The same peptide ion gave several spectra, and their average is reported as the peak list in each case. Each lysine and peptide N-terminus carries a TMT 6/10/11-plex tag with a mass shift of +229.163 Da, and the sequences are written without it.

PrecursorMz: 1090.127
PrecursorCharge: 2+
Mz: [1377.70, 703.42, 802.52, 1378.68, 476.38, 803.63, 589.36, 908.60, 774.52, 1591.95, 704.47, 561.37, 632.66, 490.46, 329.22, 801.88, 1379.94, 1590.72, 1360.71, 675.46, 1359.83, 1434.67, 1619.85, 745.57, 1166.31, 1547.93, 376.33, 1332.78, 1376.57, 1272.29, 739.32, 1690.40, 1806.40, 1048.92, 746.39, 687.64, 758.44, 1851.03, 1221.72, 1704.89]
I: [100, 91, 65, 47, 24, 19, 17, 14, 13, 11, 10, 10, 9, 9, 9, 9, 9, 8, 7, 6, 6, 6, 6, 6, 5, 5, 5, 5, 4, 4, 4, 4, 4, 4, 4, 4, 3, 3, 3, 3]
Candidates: {"VFINVPWWYLAANK": "near certain, 99%"}
Modifications: only the fixed ones; Elemental formula: C103[13C]8H161N21[15N]2O22; Calculated mass: 2178.2396 Da; Backbone bonds with an ion: 10 of 13
Fragment annotation:
* 329.22 = b1
* 376.33 = y1
* 476.38 = b2
* 490.46 = y2
* 561.37 = y3 or a3
* 589.36 = b3
* 675.46 = a4
* 703.42 = b4
* 704.47 = b4 isotope
* 739.32 = y10++
* 745.57 = y5
* 774.52 = a5
* 802.52 = b5
* 803.63 = b5 isotope
* 908.60 = y6
* 1359.83 = y9-H2O
* 1360.71 = y9-NH3
* 1377.70 = y9
* 1378.68 = y9 isotope
* 1434.67 = b9
* 1547.93 = b10
* 1590.72 = y11
* 1851.03 = y13

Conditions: Species: Zea mays. Spectra were acquired by CID fragmentation. MS2 resolution: low (0.5 m/z tolerance).